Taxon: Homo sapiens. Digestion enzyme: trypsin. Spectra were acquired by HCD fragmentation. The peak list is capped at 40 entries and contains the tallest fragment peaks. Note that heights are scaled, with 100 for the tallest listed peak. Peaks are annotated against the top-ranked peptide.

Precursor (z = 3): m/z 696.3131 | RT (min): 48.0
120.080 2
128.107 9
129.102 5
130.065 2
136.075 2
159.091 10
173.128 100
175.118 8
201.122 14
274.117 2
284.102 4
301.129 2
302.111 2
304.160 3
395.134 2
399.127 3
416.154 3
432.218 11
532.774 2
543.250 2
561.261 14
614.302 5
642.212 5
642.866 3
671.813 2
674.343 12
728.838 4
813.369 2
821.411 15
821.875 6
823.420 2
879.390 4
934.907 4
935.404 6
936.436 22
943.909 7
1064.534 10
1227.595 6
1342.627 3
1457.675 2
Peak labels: 175.118 y1, 304.160 y2, 432.218 y3, 561.261 y4, 674.343 y5, 821.411 y6, 936.436 y7, 1064.534 y8, 532.774 y8++, 1227.595 y9, 614.302 y9++, 1342.627 y10, 671.813 y10++, 728.838 y11++, 821.875 y12++, 879.390 y13++, 943.909 y14++, 201.122 b2, 543.250 y4-H2O, 813.369 y12-NH3++, 934.907 y14-H2O++, 935.404 y14-NH3++, 173.128 a2, 274.117 DW-CO internal, 301.129 WN internal, 302.111 DW internal, 416.154 DWN internal, 120.080 imm F, 136.075 imm Y, 159.091 imm W
Rank 1: SIEDWNN[Deamidated]YKDFLEQER
Probability correct: 98%
Mods: deamidation on N7 | Formula: C92H131N23O33 | Share of listed intensity explained: 89% | Bond coverage: 14 of 15 | From protein: HLA class II histocompatibility antigen, DQ beta 2 chain (HLA-DQB2, P05538) | Residues: 88-103 | Taxon: Homo sapiens | Neutral mass: 2085.917 Da | Order not shown by the fragments: S1-I2